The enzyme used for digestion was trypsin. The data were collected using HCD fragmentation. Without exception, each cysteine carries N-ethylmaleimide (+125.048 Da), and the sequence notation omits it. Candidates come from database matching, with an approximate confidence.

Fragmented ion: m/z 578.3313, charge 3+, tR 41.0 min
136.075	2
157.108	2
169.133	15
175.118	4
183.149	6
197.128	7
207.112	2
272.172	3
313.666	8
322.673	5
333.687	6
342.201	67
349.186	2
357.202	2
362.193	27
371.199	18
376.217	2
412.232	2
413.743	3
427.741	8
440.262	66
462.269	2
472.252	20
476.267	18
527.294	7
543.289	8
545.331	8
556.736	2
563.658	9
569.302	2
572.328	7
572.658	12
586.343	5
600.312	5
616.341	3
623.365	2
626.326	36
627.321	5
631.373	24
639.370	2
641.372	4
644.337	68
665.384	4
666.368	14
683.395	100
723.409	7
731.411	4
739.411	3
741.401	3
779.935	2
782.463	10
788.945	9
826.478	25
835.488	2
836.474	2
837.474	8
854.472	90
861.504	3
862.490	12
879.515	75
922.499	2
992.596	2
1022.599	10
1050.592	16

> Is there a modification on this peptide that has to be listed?
None.

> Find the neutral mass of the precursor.
1731.972 Da, which is the difference m/z − 1.00728 multiplied by 3.

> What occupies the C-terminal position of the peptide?
R, arginine.

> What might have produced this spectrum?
{"RVTDATPIPVPGTRPR": 0.99}

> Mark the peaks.
  683.40 y6
  854.47 b8
  879.52 y8
  644.34 b6
  342.20 y6^2
  440.26 y8^2
  626.33 b6-H2O
  362.19 b7-H2O^2
  826.48 a8
  631.37 y12^2
  472.25 b4
  476.27 b9^2
  371.20 b7^2
  1050.59 b10
  169.13 int PV-CO
  666.37 y6-NH3
  862.49 y8-NH3
  572.66 precursor-NH3^3
  1022.60 a10
  782.46 y7
  788.95 y15^2
  543.29 b5
  545.33 y10^2
  313.67 b6-H2O^2
  427.74 b8^2
  572.33 precursor-H2O^3
  197.13 int PV
  333.69 y6-NH3^2
  586.34 y5
  322.67 b6^2
  665.38 y6-H2O
  731.41 b14^2
  175.12 y1
  272.17 y2
  739.41 y14^2
  861.50 y8-H2O
  616.34 a6
  412.23 int PGTR
  992.60 y9
  779.94 b15^2
  157.11 y1-H2O

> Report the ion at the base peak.
The signal at m/z 683.395 corresponds to y6, namely the last 6 residues (PGTRPR), charge 1+.

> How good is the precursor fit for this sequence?
The deviation from the calculated m/z of 578.3321 is -1.3 ppm.